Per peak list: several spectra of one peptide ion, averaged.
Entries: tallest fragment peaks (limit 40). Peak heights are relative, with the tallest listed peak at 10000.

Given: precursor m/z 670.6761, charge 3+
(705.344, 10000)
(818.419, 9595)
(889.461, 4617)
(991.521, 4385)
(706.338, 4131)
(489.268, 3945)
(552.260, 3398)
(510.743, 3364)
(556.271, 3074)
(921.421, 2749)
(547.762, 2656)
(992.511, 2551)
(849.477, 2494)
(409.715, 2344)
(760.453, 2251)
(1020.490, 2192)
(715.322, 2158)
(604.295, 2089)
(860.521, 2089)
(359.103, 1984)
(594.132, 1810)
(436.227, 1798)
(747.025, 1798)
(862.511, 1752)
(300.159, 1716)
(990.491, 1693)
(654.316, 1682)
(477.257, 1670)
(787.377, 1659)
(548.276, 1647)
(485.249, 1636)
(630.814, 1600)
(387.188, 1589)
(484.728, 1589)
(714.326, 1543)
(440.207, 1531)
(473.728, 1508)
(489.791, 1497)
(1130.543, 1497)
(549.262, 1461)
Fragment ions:
y4 489.268
y5 604.295
y6 705.344
y7 818.419
y7(2+) 409.715
y8 889.461
y9 990.491
b10 921.421
b11 1020.490
y8-H2O(2+) 436.227
y6 M+1 706.338
Match: ETAGLSASGFVTAITDSLNR, probability 0.90
Modified residues: none
Explained intensity: 43%
Order taken from the database: E1-F10, S17-R20

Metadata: Sample: Zea mays. Fragmentation by CID.